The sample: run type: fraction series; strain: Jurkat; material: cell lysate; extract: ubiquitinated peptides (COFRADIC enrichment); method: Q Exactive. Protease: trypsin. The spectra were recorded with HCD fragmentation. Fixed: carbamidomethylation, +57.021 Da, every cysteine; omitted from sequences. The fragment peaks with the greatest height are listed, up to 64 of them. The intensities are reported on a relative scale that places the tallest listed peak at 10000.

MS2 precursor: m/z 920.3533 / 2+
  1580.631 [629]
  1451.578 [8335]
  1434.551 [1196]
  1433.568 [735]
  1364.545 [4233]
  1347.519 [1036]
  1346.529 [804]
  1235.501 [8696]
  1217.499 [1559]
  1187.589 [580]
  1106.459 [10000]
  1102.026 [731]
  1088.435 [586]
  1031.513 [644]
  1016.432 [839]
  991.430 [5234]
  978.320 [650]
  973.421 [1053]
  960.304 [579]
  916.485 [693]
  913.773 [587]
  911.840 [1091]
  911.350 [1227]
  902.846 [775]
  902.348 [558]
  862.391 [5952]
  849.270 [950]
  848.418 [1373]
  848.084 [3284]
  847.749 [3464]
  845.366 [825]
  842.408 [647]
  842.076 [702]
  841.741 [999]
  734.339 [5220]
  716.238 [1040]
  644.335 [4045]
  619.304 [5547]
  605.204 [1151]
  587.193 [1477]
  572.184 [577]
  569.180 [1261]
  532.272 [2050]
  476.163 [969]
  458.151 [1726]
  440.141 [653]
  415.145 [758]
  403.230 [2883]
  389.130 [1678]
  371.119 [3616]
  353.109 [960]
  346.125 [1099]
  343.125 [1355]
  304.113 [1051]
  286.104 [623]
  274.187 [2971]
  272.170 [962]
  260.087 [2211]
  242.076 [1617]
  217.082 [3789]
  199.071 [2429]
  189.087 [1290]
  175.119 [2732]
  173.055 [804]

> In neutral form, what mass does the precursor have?
1838.692 Da, obtained as 2 × (m/z − 1.00728).

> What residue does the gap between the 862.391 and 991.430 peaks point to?
A difference of 129.039 is observed; it matches glutamate (E), residue mass 129.043.

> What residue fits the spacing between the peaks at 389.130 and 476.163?
Peak-to-peak difference 87.033; matches serine (S), residue mass 87.032.

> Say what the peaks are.
b2: 173.055
y1: 175.119
internal-SE-28: 189.087
internal-SE-18: 199.071
internal-SE: 217.082
b3-18: 242.076
b3: 260.087
y2: 274.187
internal-SES-18: 286.104
internal-SES: 304.113
internal-ESE: 346.125
b4-18: 371.119
b4: 389.130
y3: 403.230
b5-18: 458.151
b5: 476.163
y4: 532.272
b6-18: 587.193
b6: 605.204
y5: 619.304
b7-18: 716.238
y7-17: 845.366
b8: 849.270
y7: 862.391
precursor-18^2+: 911.350
precursor-17^2+: 911.840
b9-18: 960.304
y8-18: 973.421
b9: 978.320
y8: 991.430
y9: 1106.459
y10-18: 1217.499
y10: 1235.501
y11-18: 1346.529
y11-17: 1347.519
y11: 1364.545
y12-18: 1433.568
y12-17: 1434.551
y12: 1451.578
y13: 1580.631

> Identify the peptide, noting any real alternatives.
GDSESEEDEQDSEEVR, 0.99

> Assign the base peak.
The ion observed at m/z 1106.459 is y9. It represents the last 9 residues (DEQDSEEVR), charge 1+.

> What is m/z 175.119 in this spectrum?
m/z 175.119, ion y1, the last residue (R), charge 1+.

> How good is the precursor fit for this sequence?
From the calculated m/z, 920.3536, an error of -0.3 ppm follows.